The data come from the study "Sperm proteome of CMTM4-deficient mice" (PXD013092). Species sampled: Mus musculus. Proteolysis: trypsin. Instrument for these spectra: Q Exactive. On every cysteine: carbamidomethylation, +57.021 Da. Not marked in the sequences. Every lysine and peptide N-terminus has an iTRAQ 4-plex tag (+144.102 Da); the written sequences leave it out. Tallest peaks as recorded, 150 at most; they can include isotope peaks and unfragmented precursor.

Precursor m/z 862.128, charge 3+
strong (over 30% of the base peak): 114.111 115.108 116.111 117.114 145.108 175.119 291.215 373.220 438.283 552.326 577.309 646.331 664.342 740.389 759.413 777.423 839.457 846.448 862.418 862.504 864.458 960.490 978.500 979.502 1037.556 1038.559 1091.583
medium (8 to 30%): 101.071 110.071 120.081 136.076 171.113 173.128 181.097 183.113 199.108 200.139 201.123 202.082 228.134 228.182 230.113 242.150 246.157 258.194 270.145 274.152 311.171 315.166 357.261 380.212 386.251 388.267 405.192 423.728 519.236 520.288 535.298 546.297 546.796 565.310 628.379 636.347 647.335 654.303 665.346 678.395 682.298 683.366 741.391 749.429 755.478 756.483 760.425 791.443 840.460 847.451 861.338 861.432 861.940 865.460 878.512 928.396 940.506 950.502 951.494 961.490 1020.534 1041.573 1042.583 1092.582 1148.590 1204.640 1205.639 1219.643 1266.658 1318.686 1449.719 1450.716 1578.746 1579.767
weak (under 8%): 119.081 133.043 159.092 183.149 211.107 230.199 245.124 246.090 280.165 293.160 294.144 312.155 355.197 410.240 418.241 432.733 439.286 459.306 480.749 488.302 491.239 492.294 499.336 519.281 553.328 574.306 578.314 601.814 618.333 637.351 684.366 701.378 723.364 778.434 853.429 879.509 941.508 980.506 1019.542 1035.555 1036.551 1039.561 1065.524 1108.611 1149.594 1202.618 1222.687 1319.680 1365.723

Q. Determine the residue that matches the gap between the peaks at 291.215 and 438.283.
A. The two peaks differ by 147.068; this matches phenylalanine (F), residue mass 147.068.

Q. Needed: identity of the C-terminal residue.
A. K, that is, lysine.

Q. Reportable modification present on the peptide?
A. No, there is none to report.

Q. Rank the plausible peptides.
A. LDFGSLSNLQVTQPTVGMNFK
Estimated probability: 99%

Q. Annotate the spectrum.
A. 291.215 = y1, 438.283 = y2, 552.326 = y3, 683.366 = y4, 740.389 = y5, 839.457 = y6, 940.506 = y7, 1037.556 = y8, 519.281 = y8 2+, 1266.658 = y10, 1365.723 = y11, 258.194 = b1, 373.220 = b2, 520.288 = b3, 577.309 = b4, 664.342 = b5, 777.423 = b6, 864.458 = b7, 978.500 = b8, 1091.583 = b9, 1219.643 = b10, 535.298 = y3-NH3, 723.364 = y5-NH3, 1019.542 = y8-H2O, 1020.534 = y8-NH3, 1148.590 = y9-NH3, 574.306 = y9-H2O 2+, 646.331 = b5-H2O, 759.413 = b6-H2O, 846.448 = b7-H2O, 960.490 = b8-H2O, 1202.618 = b10-NH3, 230.199 = a1, 492.294 = a3, 636.347 = a5, 749.429 = a6, 950.502 = a8, 171.113 = int. PT-CO, 173.128 = int. SL-CO, 181.097 = int. PT-H2O, 183.113 = int. SL-H2O, 199.108 = int. PT, 200.139 = int. NL-CO, 201.123 = int. SL, 202.082 = int. SN, 228.134 = int. NL, 230.113 = int. TQ, 242.150 = int. LQ, 246.090 = int. MN, 315.166 = int. LSN, 355.197 = int. PTVG, 101.071 = imm Q, 120.081 = imm F, 145.108 = cleaved tag, 114.111 = tag reporter, 115.108 = tag reporter, 116.111 = tag reporter, 117.114 = tag reporter, 439.286 = y2 isotope, 553.328 = y3 isotope, 578.314 = b4 isotope, 637.351 = a5 isotope, 647.335 = b5-H2O isotope, 665.346 = b5 isotope, 684.366 = y4 isotope, 741.391 = y5 isotope, 840.460 = y6 isotope, 847.451 = b7-H2O isotope, 865.460 = b7 isotope, 941.508 = y7 isotope, 961.490 = b8-H2O isotope, 979.502 = b8 isotope, 980.506 = b8 2nd isotope, 1038.559 = y8 isotope, 1039.561 = y8 2nd isotope, 1092.582 = b9 isotope, 1149.594 = y9-NH3 isotope

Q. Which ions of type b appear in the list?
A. b1, b2, b3, b4, b5, b6, b7, b8, b9 and b10.